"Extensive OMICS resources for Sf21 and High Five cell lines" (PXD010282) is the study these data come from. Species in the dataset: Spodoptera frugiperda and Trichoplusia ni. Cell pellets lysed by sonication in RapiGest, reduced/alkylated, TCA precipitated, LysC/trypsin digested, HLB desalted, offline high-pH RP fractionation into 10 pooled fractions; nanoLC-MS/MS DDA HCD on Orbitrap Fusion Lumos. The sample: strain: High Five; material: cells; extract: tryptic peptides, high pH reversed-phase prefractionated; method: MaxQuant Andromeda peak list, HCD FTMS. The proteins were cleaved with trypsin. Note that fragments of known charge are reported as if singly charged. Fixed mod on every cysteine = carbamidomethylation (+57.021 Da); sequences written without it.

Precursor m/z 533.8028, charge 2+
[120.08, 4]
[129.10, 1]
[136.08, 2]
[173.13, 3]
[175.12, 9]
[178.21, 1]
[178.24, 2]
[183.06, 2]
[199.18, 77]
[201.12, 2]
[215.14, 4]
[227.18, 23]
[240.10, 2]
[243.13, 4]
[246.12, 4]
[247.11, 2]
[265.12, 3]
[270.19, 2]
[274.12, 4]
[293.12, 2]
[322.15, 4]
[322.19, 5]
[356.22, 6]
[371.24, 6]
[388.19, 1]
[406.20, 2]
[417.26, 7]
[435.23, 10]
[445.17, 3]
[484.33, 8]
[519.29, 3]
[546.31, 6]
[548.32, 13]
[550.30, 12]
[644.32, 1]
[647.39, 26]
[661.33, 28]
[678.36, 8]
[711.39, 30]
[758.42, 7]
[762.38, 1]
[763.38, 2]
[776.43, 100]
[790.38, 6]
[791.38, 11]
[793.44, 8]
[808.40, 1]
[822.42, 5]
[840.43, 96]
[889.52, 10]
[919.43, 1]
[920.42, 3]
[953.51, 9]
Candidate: LIEYLLM[+15.9949]R
Assignment confidence: confident, 99%
Modifications: oxidation on M7
Monoisotopic mass: 1065.5893 Da
Error: +1.7 ppm
Bonds covered: 5 of 7
Order taken from the database: L5-M7
Ions assigned:
[120.08, 4] [?]
[129.10, 1] [?]
[136.08, 2] [imm Y]
[173.13, 3] [?]
[175.12, 9] [y1]
[178.21, 1] [?]
[178.24, 2] [?]
[183.06, 2] [?]
[199.18, 77] [a2]
[201.12, 2] [?]
[215.14, 4] [int(IE-28)]
[227.18, 23] [b2]
[240.10, 2] [?]
[243.13, 4] [int(IE)]
[246.12, 4] [?]
[247.11, 2] [?]
[265.12, 3] [int(EY-28)]
[270.19, 2] [?]
[274.12, 4] [?]
[293.12, 2] [int(EY)]
[322.15, 4] [?]
[322.19, 5] [?]
[356.22, 6] [b3]
[371.24, 6] [y3-64]
[388.19, 1] [int(IEY-18)]
[406.20, 2] [int(IEY)]
[417.26, 7] [?]
[435.23, 10] [?]
[445.17, 3] [?]
[484.33, 8] [y4-64]
[519.29, 3] [b4]
[546.31, 6] [?]
[548.32, 13] [y4]
[550.30, 12] [?]
[644.32, 1] [?]
[647.39, 26] [y5-64]
[661.33, 28] [?]
[678.36, 8] [?]
[711.39, 30] [y5]
[758.42, 7] [?]
[762.38, 1] [?]
[763.38, 2] [?]
[776.43, 100] [y6-64]
[790.38, 6] [?]
[791.38, 11] [?]
[793.44, 8] [?]
[808.40, 1] [?]
[822.42, 5] [y6-18]
[840.43, 96] [y6]
[889.52, 10] [y7-64]
[919.43, 1] [?]
[920.42, 3] [?]
[953.51, 9] [y7]